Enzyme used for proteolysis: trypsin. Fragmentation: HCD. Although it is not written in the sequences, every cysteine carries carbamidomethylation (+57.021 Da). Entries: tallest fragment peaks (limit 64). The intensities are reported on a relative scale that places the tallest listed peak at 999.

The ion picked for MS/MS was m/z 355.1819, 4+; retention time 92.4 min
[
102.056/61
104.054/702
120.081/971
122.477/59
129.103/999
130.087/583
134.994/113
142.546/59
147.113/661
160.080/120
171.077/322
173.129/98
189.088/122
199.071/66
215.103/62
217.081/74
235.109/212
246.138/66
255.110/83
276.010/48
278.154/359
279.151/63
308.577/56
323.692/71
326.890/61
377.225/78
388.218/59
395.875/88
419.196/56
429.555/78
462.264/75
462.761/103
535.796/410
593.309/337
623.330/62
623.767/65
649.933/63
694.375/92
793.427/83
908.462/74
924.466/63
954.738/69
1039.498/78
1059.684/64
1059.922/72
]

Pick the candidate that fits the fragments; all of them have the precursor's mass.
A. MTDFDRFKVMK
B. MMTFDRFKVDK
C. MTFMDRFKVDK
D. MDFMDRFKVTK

Which one? A, MTDFDRFKVMK.

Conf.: firm, 99%
What each peak is:
- 129.103: y(1)-H2O+
- 120.081: imm. F
- 104.054: imm. M
- 147.113: y(1)+
- 130.087: y(1)-NH3+
- 535.796: y(8)++
- 278.154: y(2)+
- 593.309: y(9)++
- 189.088: int(TD-CO)
- 395.875: y(9)+++
- 429.555: y(10)+++
- 377.225: y(3)+
- 462.264: y(7)++
- 217.081: int(TD)
- 199.071: int(TD-H2O)